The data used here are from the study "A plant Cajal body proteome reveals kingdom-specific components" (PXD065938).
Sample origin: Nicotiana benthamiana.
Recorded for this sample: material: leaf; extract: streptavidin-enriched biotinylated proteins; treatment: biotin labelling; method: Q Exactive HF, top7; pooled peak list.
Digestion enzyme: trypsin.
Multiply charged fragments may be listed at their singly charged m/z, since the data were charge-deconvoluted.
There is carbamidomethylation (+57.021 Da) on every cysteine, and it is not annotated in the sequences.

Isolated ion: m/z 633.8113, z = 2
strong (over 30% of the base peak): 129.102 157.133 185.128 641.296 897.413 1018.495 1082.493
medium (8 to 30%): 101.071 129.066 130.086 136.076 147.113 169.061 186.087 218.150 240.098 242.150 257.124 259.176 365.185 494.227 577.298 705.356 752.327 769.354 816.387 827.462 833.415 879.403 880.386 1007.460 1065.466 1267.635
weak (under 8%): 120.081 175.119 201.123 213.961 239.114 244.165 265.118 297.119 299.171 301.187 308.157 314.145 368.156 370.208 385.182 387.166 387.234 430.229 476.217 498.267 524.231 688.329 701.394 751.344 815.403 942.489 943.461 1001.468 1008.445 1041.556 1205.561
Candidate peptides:
1) ALGQQQFEM[Oxidation]AK [99%]
Modifications: oxidation on M9 | Formula: C54H87N15O18S | Intensity explained: 79% | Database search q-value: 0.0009 | Neutral mass: 1265.608 Da | Peptide ends: one end was not made by the enzyme | Residues whose order the peaks leave open: A1-L2
Matched peaks: 101.071 = imm. Q, 120.081 = imm. F, 129.102 = y1-H2O+, 130.086 = y1-NH3+, 147.113 = y1+, 157.133 = a2+, 185.128 = b2+, 186.087 = internal GQ, 201.123 = y2-NH3+, 218.150 = y2+, 242.150 = b3+, 257.124 = internal QQ, 299.171 = internal LGQ, 301.187 = y3-CH4SO+, 314.145 = internal GQQ, 365.185 = y3+, 370.208 = b4+, 385.182 = y6++, 430.229 = y4-CH4SO+, 476.217 = y4-H2O+, 494.227 = y4+, 498.267 = b5+, 577.298 = y5-CH4SO+, 641.296 = y5+, 705.356 = y6-CH4SO+, 751.344 = y6-H2O+, 752.327 = y6-NH3+, 769.354 = y6+, 833.415 = y7-CH4SO+, 879.403 = y7-H2O+, 880.386 = y7-NH3+, 897.413 = y7+, 1007.460 = y8-H2O+, 1008.445 = y8-NH3+, 1018.495 = y9-CH4SO+, 1065.466 = y9-NH3+, 1082.493 = y9+